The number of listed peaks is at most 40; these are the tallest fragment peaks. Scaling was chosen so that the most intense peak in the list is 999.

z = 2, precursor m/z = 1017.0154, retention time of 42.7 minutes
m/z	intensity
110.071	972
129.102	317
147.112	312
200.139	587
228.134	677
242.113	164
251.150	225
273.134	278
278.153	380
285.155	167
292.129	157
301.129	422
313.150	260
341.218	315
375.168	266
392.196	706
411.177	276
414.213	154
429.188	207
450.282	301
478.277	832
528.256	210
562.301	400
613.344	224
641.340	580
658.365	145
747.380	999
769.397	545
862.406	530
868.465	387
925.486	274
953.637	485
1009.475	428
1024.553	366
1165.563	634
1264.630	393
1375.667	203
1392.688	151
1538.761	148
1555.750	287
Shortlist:
1) NLLHYQVGVFN(+0.98)GQGINMK, 99%
Mods: deamidation on N11
Molecular formula: C91H141N25O26S
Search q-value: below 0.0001
Observed mass: 2032.016 Da
Stretches of unproven order: N1-L2, G12-Q13, G14-I15
Matched peaks: {"imm H": 110.07, "y(1)-H2O": 129.10, "y(1)": 147.11, "a(2)": 200.14, "b(2)": 228.13, "int. LH": 251.15, "int. HY-CO": 273.13, "y(2)": 278.15, "int. QVG": 285.16, "int. YQ": 292.13, "int. HY": 301.13, "b(3)": 341.22, "y(3)-NH3": 375.17, "y(3)": 392.20, "int. LHY": 414.21, "int. HYQ": 429.19, "a(4)": 450.28, "b(4)": 478.28, "int. HYQV": 528.26, "y(5)": 562.30, "a(5)": 613.34, "b(5)": 641.34, "y(7)": 747.38, "b(6)": 769.40, "y(8)": 862.41, "b(7)": 868.47, "b(8)": 925.49, "y(9)": 1009.48, "b(9)": 1024.55, "y(11)": 1165.56, "y(12)": 1264.63, "y(13)-NH3": 1375.67, "y(13)": 1392.69, "y(14)": 1555.75}

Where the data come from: Sample: Prevotella intermedia ATCC 25611 = DSM 20706. Sample details: strain: ATCC 25611; medium: brain-heart infusion and tryptic soy broth with hemin, vitamin K and cysteine; time: 24 h growth. The peptides result from digestion with trypsin. Instrument | Orbitrap Fusion Lumos.